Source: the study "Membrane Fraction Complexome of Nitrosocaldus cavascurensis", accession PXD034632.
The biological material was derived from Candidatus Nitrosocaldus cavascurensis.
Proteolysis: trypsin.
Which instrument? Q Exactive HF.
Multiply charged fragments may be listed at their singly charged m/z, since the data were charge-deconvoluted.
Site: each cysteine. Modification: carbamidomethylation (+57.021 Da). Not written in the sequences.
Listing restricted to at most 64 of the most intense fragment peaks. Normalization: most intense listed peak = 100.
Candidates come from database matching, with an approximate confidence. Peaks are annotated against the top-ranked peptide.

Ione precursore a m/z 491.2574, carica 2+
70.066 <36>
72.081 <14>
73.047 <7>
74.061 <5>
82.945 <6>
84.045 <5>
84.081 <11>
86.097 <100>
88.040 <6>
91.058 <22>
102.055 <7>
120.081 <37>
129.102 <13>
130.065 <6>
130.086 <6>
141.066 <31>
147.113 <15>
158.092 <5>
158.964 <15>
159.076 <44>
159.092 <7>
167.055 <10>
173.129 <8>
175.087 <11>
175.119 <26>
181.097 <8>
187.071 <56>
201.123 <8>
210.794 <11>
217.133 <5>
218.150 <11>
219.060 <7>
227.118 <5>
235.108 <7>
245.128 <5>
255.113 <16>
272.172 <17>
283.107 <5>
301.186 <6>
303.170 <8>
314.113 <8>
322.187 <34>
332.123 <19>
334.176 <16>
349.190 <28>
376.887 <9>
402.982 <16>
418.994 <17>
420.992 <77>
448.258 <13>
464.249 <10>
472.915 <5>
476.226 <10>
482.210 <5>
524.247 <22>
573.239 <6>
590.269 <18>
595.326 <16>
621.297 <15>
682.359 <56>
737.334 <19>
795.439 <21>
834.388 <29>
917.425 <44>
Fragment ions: immonium V at 72.08, immonium E-H2O at 84.05, immonium K-NH3 at 84.08, immonium L/I at 86.10, immonium E at 102.06, immonium F at 120.08, y1-H2O at 129.10, y1-NH3 at 130.09, y1 at 147.11, a2 at 159.08, b2 at 187.07, y2-NH3 at 201.12, y2 at 218.15, internal SFV at 334.18, y3 at 349.19, y4 at 448.26, y5 at 595.33, y6 at 682.36, y7 at 795.44
Top hit: GELSFVMAK
Probability: 99%
Mods: none; Formula: C44H72N10O13S; Monoisotopic mass: 980.5001 Da; Mass error: +0.1 ppm; Explained intensity: 42%; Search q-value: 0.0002; Source protein: Putative Cation:Proton Antiporter-2 (CPA2) Family protein (NCAV_0498, A0A2K5APW6); Taxon: Candidatus Nitrosocaldus; Neutral mass: 980.500 Da; Residues whose order the peaks leave open: G1-E2